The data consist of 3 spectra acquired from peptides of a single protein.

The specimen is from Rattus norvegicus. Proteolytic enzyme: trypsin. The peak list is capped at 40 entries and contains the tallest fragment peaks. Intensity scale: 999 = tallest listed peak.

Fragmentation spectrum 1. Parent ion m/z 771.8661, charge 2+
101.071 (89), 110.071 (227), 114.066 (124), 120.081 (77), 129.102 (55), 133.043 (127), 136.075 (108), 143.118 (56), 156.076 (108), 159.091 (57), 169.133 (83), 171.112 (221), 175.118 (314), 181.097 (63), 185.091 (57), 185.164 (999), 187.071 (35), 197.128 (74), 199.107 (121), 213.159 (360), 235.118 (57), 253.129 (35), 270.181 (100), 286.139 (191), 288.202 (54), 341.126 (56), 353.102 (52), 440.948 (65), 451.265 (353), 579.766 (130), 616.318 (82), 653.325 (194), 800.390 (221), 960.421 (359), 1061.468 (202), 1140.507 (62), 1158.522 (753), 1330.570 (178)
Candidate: VLGDPTC[Carbamidomethyl]FSDYIR (99%)
Interpreted peaks: 120.081 is imm(F), 133.043 is imm(C(cam)), 136.075 is imm(Y), 143.118 is LG-CO internal, 171.112 is LG internal, 175.118 is y1, 181.097 is PT-H2O internal, 185.164 is a2, 199.107 is PT internal, 213.159 is b2, 270.181 is b3, 286.139 is LGD internal, 288.202 is y2, 451.265 is y3, 579.766 is y9++, 653.325 is y5, 800.390 is y6, 960.421 is y7, 1061.468 is y8, 1140.507 is y9-H2O, 1158.522 is y9, 1330.570 is y11

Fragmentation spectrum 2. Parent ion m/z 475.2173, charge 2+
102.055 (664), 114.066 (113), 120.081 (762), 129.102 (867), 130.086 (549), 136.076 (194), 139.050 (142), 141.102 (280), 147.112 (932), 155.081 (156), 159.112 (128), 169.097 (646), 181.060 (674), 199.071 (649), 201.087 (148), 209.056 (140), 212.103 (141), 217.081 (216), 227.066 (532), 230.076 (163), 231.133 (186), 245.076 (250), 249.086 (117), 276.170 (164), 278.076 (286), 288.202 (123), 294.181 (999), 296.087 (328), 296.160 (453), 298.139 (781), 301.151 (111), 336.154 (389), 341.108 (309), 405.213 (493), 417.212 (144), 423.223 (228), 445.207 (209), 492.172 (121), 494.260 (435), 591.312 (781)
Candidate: EDNPAEFK (99%)
Interpreted peaks: 102.055 is a1, 120.081 is imm(F), 129.102 is y1-H2O, 130.086 is y1-NH3, 141.102 is PA-CO internal, 147.112 is y1, 169.097 is PA internal, 201.087 is AE internal, 212.103 is NP internal, 217.081 is a2, 227.066 is b2-H2O, 230.076 is DN internal, 245.076 is b2, 276.170 is y2-H2O, 294.181 is y2, 296.160 is y5++, 298.139 is PAE internal, 341.108 is b3-H2O, 405.213 is y3-H2O, 423.223 is y3, 445.207 is PAEF internal, 494.260 is y4, 591.312 is y5

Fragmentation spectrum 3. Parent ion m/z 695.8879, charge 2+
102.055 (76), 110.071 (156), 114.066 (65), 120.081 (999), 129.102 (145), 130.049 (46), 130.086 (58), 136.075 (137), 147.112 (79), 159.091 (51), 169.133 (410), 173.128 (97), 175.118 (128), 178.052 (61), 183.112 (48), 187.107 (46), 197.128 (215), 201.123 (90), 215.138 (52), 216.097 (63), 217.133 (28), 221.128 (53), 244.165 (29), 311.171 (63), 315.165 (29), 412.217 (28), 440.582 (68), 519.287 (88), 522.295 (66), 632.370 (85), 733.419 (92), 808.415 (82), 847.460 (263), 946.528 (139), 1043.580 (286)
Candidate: LSFPVNTLTSGVR (99%)
Interpreted peaks: 120.081 is imm(F), 169.133 is PV-CO internal, 173.128 is a2, 175.118 is y1, 183.112 is b2-H2O, 197.128 is PV internal, 201.123 is b2, 215.138 is TL internal, 216.097 is NT internal, 311.171 is PVN internal, 315.165 is VNT internal, 412.217 is PVNT internal, 519.287 is y5, 522.295 is y10++, 632.370 is y6, 733.419 is y7, 847.460 is y8, 946.528 is y9, 1043.580 is y10

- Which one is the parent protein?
  Interleukin-4 receptor subunit alpha (Il4r, Q63257).

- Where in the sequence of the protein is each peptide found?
  VLGDPTCFSDYIR (28-40), EDNPAEFK (166-173), LSFPVNTLTSGVR (184-196).

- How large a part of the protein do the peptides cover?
  The coverage comes to 34 of 801 residues, or 4%.